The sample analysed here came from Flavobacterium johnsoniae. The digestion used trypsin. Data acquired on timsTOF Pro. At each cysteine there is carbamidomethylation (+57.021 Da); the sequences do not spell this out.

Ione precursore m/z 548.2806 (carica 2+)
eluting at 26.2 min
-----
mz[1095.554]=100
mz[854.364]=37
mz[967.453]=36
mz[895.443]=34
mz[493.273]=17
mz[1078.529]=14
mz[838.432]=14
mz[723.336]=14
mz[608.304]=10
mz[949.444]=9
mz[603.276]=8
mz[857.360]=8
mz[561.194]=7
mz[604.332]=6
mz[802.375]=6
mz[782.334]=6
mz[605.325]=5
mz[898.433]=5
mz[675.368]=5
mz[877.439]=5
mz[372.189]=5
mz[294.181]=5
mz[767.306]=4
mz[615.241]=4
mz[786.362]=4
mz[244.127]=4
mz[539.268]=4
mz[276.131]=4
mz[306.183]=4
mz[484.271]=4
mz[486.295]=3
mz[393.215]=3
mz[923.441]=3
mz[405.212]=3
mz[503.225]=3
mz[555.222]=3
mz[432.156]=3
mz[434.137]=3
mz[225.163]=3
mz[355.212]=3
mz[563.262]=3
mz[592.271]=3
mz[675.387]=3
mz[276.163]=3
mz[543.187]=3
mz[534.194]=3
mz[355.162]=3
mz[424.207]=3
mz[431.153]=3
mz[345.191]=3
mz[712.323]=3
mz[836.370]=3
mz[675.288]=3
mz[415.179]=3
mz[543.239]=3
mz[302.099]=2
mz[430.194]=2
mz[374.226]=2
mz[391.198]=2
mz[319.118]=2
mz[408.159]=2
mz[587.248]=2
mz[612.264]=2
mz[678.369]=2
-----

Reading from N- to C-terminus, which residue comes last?
Lysine, K.

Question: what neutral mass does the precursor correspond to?
Neutral mass: 1094.547 Da; formula: (m/z − 1.00728) × 2.

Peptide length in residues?
The peptide has 9 residues.

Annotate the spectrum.
mz,ion
294.181,y2 +FK
493.273,y4 +AQ
608.304,y5 +D
723.336,y6 +D
854.364,y7 +M
967.453,y8 +L
603.276,b5
802.375,b7 +AQ
949.444,b8 +F
405.212,y3-17
836.370,y7-18
225.163,b2-17
355.212,b3-18
539.268,p-18^2
1095.554,p
302.099,int. DDA

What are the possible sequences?
KLMDDAQFK
Conf.: 0.99
Could also be: nothing close